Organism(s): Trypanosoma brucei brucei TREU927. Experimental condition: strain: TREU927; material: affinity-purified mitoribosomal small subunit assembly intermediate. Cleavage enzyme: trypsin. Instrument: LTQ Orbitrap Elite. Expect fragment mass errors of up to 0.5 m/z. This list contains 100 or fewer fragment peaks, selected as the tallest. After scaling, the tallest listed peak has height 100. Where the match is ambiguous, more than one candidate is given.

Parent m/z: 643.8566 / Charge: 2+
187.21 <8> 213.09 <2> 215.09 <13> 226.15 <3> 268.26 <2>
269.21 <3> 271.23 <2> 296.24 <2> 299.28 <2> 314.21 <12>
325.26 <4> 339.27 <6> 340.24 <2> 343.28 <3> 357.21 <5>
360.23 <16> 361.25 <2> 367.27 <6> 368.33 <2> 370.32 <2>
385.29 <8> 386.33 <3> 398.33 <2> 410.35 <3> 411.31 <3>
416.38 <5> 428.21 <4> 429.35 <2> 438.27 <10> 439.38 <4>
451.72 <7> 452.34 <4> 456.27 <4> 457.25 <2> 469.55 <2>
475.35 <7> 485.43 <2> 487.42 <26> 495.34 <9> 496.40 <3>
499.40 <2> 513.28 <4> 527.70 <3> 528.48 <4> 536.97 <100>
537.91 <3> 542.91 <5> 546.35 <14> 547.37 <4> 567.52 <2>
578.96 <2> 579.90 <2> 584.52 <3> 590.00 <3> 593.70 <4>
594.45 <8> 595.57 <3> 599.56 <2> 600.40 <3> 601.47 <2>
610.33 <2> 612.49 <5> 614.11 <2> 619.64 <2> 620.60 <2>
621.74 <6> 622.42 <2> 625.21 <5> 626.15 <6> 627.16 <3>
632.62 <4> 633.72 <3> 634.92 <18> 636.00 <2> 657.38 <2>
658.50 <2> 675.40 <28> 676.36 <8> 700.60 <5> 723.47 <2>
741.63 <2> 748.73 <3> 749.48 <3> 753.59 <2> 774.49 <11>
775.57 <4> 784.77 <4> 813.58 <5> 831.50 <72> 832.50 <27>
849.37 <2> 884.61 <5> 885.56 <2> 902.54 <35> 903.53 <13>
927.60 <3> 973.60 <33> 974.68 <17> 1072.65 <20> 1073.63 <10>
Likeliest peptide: TIVAAGVEADGKR
Posterior probability: 99%
Could also be: nothing close
Modifications: none
Formula: C54H95N17O19
Theoretical neutral mass: 1285.6990 Da
Mass error: -0.3 ppm
Backbone bonds with an ion: 9 of 12
Protein match: Uncharacterized protein (Tb10.70.3940, Q38BP8)
Order taken from the database: T1-I2, G11-R13
Labelled peaks: a2 at 187.21; b2 at 215.09; b3 at 314.21; y3-NH3 at 343.28; y3 at 360.23; y3 isotope at 361.25; b4-H2O at 367.27; b4-H2O isotope at 368.33; b4 at 385.29; b5-H2O at 438.27; b5-H2O isotope at 439.38; b5 at 456.27; y4 at 475.35; y10²⁺ at 487.42; b6-H2O at 495.34; b6-H2O isotope at 496.40; b6 at 513.28; y11²⁺ at 536.97; y5 at 546.35; y5 isotope at 547.37; b7-H2O at 594.45; b7-H2O isotope at 595.57; b7 at 612.49; precursor-H2O²⁺ at 634.92; y6-H2O at 657.38; y6 at 675.40; y6 isotope at 676.36; b8-H2O at 723.47; y7 at 774.49; y7 isotope at 775.57; y8 at 831.50; y8 isotope at 832.50; y9-H2O at 884.61; y9 at 902.54; y9 isotope at 903.53; b10 at 927.60; y10 at 973.60; y10 isotope at 974.68; y11 at 1072.65; y11 isotope at 1073.63